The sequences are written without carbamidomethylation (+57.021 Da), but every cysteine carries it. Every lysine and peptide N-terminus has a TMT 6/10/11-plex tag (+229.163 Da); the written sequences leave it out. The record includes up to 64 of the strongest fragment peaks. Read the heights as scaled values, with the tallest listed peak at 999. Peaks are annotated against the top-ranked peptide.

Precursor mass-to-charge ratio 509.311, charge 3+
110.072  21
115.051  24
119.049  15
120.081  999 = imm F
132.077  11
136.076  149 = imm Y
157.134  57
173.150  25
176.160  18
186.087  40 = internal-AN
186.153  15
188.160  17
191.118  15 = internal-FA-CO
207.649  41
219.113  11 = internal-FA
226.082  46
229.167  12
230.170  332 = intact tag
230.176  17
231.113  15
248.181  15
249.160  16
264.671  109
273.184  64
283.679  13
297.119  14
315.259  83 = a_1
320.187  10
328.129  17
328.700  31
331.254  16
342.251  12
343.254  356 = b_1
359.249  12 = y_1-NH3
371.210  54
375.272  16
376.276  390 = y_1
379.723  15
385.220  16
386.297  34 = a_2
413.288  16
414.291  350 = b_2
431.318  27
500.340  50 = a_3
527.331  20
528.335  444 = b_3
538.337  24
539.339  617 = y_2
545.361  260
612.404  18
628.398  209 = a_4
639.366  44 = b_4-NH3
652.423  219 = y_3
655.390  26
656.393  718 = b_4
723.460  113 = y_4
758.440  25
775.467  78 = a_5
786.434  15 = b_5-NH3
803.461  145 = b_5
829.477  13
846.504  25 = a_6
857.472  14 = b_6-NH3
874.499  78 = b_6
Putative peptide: LANQFAIYK
Conf.: 99%
PTMs: only the fixed ones
Elemental formula: C67[13C]8H118N14[15N]2O17
Calculated monoisotopic mass: 1524.9070 Da
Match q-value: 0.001
Protein: Leucine-rich PPR motif-containing protein, mitochondrial (LRPPRC, P42704)
Residues: 1244-1252

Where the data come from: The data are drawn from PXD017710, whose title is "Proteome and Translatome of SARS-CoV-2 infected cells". The sample analysed here came from Homo sapiens. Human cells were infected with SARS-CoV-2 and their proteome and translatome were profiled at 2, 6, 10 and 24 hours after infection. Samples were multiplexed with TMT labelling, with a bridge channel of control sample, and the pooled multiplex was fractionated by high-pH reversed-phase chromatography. Conditions of this sample: run type: fraction series; material: cells; fraction: 7. Protein digestion was performed with trypsin. Instrument = Q Exactive HF; fragmentation = HCD.